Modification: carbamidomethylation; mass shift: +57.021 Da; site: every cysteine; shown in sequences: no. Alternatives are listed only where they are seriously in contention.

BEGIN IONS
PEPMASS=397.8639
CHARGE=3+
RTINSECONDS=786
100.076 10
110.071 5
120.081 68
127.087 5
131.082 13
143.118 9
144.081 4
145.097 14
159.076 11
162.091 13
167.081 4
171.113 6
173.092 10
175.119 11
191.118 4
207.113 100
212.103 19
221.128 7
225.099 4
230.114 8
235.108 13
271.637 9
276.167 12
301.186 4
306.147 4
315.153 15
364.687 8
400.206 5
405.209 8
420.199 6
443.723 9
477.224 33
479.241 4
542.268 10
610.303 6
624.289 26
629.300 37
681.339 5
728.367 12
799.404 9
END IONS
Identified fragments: 175.119 is y1 +R, 276.167 is y2 +T, 405.209 is y3 +E, 542.268 is y4 +H, 271.637 is y4++, 629.300 is y5 +S, 315.153 is y5++, 728.367 is y6 +V, 364.687 is y6++, 799.404 is y7 +A, 400.206 is y7++, 443.723 is y8++ +S, 479.241 is y9++ +A, 235.108 is b2 +SF, 306.147 is b3 +A, 207.113 is a2, 131.082 is int AS-CO, 143.118 is int AV-CO, 159.076 is int AS, 171.113 is int AV, 212.103 is int ASA-H2O, 225.099 is int SH, 230.114 is int ASA, 110.071 is imm. H, 120.081 is imm. F
Best candidate: SFASAVSHETR
P(correct): 99%
Modifications: none; Source protein: Dynein 11 kDa light chain, flagellar outer arm (Q39579); Location: 83-93; Organism: Chlamydomonas reinhardtii; Observed mass: 1190.570 Da; Stretches of unproven order: S1-F2

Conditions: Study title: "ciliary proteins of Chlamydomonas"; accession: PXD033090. This one is from Chlamydomonas reinhardtii. Recorded for this sample: strain: 21gr (CC-1690, mt+); genotype: wild type; material: cilia. The digest was prepared with trypsin. MS instrument: Q Exactive HF | fragmentation: HCD.